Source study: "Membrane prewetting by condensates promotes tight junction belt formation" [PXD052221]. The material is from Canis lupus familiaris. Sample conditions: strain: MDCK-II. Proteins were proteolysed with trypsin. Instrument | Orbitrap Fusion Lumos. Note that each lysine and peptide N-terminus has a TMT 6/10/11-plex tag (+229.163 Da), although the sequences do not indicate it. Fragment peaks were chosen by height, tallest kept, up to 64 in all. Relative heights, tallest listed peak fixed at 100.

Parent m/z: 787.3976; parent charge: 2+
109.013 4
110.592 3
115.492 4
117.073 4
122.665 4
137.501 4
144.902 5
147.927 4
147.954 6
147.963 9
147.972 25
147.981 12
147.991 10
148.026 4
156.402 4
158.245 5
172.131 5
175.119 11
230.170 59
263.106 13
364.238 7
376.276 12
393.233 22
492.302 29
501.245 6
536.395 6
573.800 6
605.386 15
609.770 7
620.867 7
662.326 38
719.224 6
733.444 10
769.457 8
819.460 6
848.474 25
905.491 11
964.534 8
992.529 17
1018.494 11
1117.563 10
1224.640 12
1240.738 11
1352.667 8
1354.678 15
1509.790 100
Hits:
1. YVLQDGSPYM[Oxidation]R, 99%
Modifications: oxidation on M10
Elemental formula: C67[13C]4H109N16[15N]O21S
Mass error: -0.2 ppm
Bonds covered: 8 of 10
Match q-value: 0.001
Observed mass: 1572.781 Da
Peak assignments: 175.12 y1+, 393.23 b1+, 492.30 b2+, 605.39 b3+, 733.44 b4+, 848.47 b5+, 905.49 b6+, 992.53 b7+, 662.33 y6-CH4SO+, 1018.49 y9-CH4SO+, 1117.56 y10-CH4SO+, 964.53 a7+, 230.17 cleaved tag